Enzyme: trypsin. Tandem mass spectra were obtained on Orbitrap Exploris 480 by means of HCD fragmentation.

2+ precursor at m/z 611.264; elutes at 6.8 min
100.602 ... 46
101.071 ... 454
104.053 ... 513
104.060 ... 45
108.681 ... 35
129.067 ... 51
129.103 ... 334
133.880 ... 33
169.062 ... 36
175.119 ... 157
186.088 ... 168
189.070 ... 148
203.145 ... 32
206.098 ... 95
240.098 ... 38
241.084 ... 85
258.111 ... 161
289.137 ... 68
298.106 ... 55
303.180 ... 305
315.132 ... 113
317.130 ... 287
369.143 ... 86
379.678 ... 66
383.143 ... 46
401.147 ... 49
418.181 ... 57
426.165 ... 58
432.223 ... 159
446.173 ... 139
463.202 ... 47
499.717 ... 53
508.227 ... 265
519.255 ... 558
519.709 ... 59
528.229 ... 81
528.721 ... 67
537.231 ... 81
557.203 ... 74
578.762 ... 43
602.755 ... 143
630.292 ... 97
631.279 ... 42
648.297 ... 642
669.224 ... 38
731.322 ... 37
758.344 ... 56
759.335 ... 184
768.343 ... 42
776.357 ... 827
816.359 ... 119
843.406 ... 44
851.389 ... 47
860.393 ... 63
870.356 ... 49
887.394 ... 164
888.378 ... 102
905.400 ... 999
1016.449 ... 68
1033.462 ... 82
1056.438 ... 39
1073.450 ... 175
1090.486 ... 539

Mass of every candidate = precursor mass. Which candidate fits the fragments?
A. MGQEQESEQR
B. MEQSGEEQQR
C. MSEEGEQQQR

Choice A, MGQEQESEQR. Matched b and y fragment ions: 12 for A, 3 for B and 3 for C.

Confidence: secure
Ions assigned:
101.07 → immonium Q
104.05 → immonium M
175.12 → y1+
186.09 → internal GQ
189.07 → b2+
240.10 → internal QE-H2O
258.11 → internal QE
289.14 → a3+
303.18 → y2+
315.13 → internal GQE
317.13 → b3+
379.68 → y6-H2O++
418.18 → a4+
432.22 → y3+
446.17 → b4+
508.23 → y8-H2O++
519.26 → y4+
537.23 → y9-NH3++
557.20 → b5-NH3+
602.76 → p-NH3++
630.29 → y5-H2O+
648.30 → y5+
758.34 → y6-H2O+
759.34 → y6-NH3+
776.36 → y6+
887.39 → y7-H2O+
888.38 → y7-NH3+
905.40 → y7+
1033.46 → y8+
1073.45 → y9-NH3+
1090.49 → y9+